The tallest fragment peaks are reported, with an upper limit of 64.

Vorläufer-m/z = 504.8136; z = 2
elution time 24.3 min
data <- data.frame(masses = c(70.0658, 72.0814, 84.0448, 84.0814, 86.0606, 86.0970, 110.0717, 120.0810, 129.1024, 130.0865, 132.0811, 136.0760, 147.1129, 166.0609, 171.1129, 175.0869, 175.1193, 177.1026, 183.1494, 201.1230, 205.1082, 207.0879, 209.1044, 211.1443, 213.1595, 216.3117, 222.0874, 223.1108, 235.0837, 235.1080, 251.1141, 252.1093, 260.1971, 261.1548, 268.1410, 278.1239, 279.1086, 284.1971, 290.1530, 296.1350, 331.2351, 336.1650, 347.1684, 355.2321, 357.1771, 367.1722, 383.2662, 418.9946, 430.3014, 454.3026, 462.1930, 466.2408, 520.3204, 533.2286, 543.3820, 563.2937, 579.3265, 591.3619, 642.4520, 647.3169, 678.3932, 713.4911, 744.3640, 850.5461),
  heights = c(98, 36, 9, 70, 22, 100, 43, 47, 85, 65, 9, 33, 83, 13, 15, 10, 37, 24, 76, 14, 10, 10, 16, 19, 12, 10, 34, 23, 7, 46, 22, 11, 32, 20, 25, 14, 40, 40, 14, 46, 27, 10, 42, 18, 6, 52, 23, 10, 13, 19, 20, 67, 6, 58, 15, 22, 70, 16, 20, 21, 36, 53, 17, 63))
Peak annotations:
- y1, 147.1129
- y2, 260.1971
- y3, 331.2351
- y4, 430.3014
- y5, 543.3820
- y6, 642.4520
- y7, 713.4911
- y8, 850.5461
- b2, 296.1350
- b3, 367.1722
- b4, 466.2408
- b5, 579.3265
- b6, 678.3932
- y1-18, 129.1024
- y1-17, 130.0865
- b2-18, 278.1239
- a2, 268.1410
- int(AV), 171.1129
- int(HA), 209.1044
- int(VL), 213.1595
- int(AVL), 284.1971
- int(AVLV), 383.2662
- Imm-V, 72.0814
- Imm-K-17, 84.0814
- Imm-L/I, 86.0970
- Imm-H, 110.0717
Sequences that fit: {"[Carbamidomethyl]-THAVLVALK": "strong"}
Modified residues: carbamidomethylation on the N-terminus
Molecular formula: C46H81N13O12
Theoretical neutral mass: 1007.6128 Da
Precursor mass error: -0.1 ppm
Backbone bonds with an ion: 8 of 8
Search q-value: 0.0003
Precursor neutral mass: 1007.613 Da
Order not fixed by the main ion series: none

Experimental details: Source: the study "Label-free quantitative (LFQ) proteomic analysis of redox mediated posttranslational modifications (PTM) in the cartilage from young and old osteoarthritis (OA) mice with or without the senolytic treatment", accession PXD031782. Sample species: Mus musculus. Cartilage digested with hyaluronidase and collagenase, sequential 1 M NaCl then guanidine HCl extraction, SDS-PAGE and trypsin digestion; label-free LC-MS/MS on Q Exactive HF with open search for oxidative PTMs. Sample conditions: strain: C57BL/6; material: knee joint cartilage; health: osteoarthritis (anterior cruciate ligament transection). Digestion of the proteins employed trypsin. MS instrument: Q Exactive HF.